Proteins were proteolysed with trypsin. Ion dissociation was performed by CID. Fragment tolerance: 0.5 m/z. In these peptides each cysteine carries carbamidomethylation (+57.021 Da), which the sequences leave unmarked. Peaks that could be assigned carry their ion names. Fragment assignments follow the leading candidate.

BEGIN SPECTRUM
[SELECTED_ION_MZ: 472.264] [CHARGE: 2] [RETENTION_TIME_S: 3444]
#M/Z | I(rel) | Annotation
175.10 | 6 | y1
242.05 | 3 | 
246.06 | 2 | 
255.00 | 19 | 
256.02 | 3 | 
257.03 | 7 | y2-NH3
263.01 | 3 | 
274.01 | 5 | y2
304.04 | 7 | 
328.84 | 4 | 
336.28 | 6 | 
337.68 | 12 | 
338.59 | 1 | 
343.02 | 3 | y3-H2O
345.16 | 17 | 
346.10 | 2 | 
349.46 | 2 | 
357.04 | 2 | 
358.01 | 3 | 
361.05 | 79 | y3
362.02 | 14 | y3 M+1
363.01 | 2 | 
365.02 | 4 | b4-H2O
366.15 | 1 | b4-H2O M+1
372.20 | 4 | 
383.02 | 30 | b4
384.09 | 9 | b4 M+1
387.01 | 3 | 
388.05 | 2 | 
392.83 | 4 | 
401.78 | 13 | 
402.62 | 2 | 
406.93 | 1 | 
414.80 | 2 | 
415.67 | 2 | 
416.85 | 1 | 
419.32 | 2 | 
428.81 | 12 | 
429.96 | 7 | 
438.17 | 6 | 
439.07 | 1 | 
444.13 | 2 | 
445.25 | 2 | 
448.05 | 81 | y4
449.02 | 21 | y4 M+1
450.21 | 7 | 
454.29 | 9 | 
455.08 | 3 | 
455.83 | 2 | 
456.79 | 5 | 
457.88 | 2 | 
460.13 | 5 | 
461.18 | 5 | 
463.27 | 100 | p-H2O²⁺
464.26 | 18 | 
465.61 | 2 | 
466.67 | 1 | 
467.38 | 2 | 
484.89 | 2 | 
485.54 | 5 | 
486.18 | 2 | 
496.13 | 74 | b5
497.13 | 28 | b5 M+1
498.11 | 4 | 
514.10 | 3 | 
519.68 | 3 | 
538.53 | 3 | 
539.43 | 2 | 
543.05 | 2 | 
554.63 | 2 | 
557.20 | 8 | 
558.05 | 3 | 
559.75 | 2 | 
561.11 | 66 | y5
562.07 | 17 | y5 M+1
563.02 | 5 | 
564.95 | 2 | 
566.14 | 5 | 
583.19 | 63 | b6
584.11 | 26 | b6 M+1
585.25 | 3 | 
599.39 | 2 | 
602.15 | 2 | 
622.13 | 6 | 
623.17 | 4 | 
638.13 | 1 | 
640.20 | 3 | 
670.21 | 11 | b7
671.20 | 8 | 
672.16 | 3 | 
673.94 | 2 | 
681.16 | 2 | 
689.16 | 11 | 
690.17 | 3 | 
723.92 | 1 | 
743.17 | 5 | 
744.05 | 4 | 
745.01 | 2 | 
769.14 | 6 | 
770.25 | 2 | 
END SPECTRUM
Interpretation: GPEVLSSVR
How sure: 0.30
Alternatives: TAPLLSGER 0.25
The evidence is split between these peptides.